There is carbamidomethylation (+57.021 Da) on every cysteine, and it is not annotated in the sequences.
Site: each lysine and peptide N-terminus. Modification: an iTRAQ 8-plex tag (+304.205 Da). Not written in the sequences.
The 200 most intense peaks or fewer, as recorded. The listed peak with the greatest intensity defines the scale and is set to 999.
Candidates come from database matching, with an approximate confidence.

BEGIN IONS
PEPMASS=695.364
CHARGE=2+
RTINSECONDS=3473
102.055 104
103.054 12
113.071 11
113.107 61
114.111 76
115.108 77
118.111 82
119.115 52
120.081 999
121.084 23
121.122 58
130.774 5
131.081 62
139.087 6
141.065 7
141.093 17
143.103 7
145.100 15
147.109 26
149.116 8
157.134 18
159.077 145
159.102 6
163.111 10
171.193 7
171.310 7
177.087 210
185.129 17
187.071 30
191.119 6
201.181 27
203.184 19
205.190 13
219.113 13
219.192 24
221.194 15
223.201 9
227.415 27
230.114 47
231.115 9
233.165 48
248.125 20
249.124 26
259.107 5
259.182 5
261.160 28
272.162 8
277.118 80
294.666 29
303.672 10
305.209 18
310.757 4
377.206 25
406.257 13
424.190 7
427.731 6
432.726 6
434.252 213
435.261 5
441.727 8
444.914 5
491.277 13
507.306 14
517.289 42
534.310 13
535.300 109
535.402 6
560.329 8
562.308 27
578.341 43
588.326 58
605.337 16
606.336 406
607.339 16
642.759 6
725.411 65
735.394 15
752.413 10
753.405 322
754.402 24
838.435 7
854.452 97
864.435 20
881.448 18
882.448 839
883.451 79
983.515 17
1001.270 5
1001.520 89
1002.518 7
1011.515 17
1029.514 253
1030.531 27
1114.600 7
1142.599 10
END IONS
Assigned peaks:
m/z 177.087: y2
m/z 248.125: y3
m/z 434.252: b1
m/z 535.300: b2
m/z 606.336: b3
m/z 753.405: b4
m/z 882.448: b5
m/z 1029.514: b6
m/z 1142.599: b7
m/z 159.077: y2-H2O
m/z 230.114: y3-H2O
m/z 517.289: b2-H2O
m/z 588.326: b3-H2O
m/z 735.394: b4-H2O
m/z 864.435: b5-H2O
m/z 406.257: a1
m/z 507.306: a2
m/z 578.341: a3
m/z 725.411: a4
m/z 854.452: a5
m/z 1001.520: a6
m/z 1114.600: a7
m/z 157.134: internal LA-CO
m/z 185.129: internal LA
m/z 219.113: internal AF
m/z 233.165: internal FL-CO
m/z 249.124: internal FE-CO
m/z 259.107: internal FE-H2O
m/z 261.160: internal FL
m/z 277.118: internal FE
m/z 102.055: immonium E
m/z 305.209: cleaved tag
m/z 113.107: tag reporter
m/z 114.111: tag reporter
m/z 115.108: tag reporter
m/z 118.111: tag reporter
m/z 119.115: tag reporter
m/z 121.122: tag reporter
m/z 231.115: y3-H2O+i
m/z 607.339: b3+i
m/z 754.402: b4+i
m/z 883.451: b5+i
m/z 1002.518: a6+i
Top candidate: ETAFEFLASA
Confidence: confident, 99%
Formula: C57[13C]7H96N13[15N]O20; Intensity explained: 70%; Bonds covered: 8 of 9; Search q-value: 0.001; Stretches of unproven order: S9-A10

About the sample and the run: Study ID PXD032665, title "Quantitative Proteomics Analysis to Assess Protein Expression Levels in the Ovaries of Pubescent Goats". Derived from Capra hircus. Conditions of this sample: strain: Anhui white goat; material: ovary; itraq mix: prepubertal and pubertal ovaries. Digest: trypsin. The measurements were made on Q Exactive HF.